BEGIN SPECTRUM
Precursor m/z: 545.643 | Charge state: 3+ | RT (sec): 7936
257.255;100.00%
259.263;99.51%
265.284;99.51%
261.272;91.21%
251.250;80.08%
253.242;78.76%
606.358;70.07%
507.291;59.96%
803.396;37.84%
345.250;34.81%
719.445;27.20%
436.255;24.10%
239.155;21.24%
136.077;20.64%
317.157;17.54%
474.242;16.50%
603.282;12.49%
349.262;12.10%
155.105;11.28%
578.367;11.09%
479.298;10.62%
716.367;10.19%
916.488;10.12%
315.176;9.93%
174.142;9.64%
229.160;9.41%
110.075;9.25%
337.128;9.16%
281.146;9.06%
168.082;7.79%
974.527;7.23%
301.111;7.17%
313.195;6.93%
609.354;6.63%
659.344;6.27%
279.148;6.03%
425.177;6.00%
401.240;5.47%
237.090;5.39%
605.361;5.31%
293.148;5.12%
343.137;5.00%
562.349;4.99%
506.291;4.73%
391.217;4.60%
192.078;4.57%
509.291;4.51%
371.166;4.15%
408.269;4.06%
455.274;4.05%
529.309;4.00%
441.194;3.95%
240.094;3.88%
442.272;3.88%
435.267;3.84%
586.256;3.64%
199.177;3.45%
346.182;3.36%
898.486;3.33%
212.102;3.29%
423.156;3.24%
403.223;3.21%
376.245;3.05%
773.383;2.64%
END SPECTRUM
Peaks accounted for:
346.182,y3
436.255,b1
474.242,y4
479.298,a2
507.291,b2
578.367,a3
586.256,y5-NH3
603.282,y5
606.358,b3
716.367,y6
719.445,b4
803.396,y7
916.488,y8
Matches: {"[TMTpro]-MAVILSLEQGNR": "99%"}
Mods: a TMTpro tag on the N-terminus
Molecular formula: C64[13C]7H124N18[15N]2O21S
Monoisotopic mass: 1633.9146 Da
Bond coverage: 9 of 11
Observed mass: 1633.907 Da
Stretches of unproven order: G10-R12

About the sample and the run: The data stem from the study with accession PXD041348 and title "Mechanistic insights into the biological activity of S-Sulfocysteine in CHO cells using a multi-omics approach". Species: Cricetulus griseus. Cell pellets lysed in RIPA, reduced/alkylated, on-bead trypsin digestion (KingFisher), TMTpro 16plex labeling, mixed, high-pH reversed-phase fractionation; nanoLC on Aurora C18 column with timsTOF Pro in DDA-PASEF positive mode. Digested with trypsin. Acquired on timsTOF Pro.